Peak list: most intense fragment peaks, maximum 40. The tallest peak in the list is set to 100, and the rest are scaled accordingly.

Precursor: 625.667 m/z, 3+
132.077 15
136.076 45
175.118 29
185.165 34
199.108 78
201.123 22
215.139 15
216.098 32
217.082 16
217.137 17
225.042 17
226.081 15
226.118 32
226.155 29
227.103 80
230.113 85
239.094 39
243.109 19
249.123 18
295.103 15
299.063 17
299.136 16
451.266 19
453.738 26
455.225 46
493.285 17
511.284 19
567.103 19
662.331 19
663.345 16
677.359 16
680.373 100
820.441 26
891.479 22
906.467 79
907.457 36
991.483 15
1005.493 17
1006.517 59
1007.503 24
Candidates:
  LVNTTITPEPEPKPQPN | probable, 90%
Mods: none
Theoretical neutral mass: 1873.9785 Da
Matched intensity: 35%
Backbone bonds with an ion: 4 of 16
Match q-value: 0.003
Protein: Leucine zipper protein 1 (LUZP1, Q86V48)
Protein positions: 673-689
Neutral mass: 1873.979 Da
Termini: one end was not made by the enzyme
Annotation:
185.17	a2+
230.11	y2+
451.27	internal-PKPQ
453.74	y8++
455.23	y4+
511.28	b5-H2O+
663.35	y6-NH3+
677.36	internal-PEPKPQ
680.37	y6+
906.47	y8+

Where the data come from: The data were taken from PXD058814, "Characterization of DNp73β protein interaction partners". Organism: Homo sapiens. Sample details: strain: Saos-2; material: cells; extract: co-immunoprecipitate. Protease used: trypsin. Setup: Q Exactive HF, HCD.